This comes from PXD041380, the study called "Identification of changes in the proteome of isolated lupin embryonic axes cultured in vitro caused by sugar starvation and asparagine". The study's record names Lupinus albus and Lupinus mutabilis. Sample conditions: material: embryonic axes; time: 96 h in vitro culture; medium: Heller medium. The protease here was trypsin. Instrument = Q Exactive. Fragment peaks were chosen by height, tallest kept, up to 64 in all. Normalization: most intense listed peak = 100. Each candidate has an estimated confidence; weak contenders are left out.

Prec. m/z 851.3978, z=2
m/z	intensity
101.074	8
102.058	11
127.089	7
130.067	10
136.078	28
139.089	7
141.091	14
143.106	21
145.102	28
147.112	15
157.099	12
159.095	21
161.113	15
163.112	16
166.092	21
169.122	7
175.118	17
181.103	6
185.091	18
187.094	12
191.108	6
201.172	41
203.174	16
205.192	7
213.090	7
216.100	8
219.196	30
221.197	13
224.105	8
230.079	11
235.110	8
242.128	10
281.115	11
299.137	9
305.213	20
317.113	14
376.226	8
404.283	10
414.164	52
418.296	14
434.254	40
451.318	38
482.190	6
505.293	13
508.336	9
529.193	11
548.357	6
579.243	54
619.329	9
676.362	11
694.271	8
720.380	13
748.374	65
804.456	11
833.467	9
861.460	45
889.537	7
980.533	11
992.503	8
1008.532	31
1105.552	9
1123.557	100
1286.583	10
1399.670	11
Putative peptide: (+304.21)-EAGGEIFDPSGGDF
Reliability: secure
Alternative assignments: none in contention
PTMs: an iTRAQ 8-plex tag on the N-terminus | Molecular formula: C68[13C]7H108N17[15N]O27 | Precursor mass error: -1.5 ppm | Share of listed intensity explained: 46% | Bond coverage: 9 of 13 | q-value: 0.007 | Neutral mass: 1700.781 Da
Ions assigned: 1123.557 [b8+], 748.374 [b5+], 579.243 [y6+], 414.164 [PSGGD internal], 861.460 [b6+], 434.254 [b1+], 1008.532 [b7+], 305.213 [tag ion], 505.293 [b2+], 720.380 [a5+], 281.115 [y2+], 230.079 [GGD internal], 980.533 [a7+], 833.467 [a6+], 1105.552 [b8-H2O+], 619.329 [b4+], 299.137 [PSGG internal], 694.271 [y7+], 482.190 [y5+]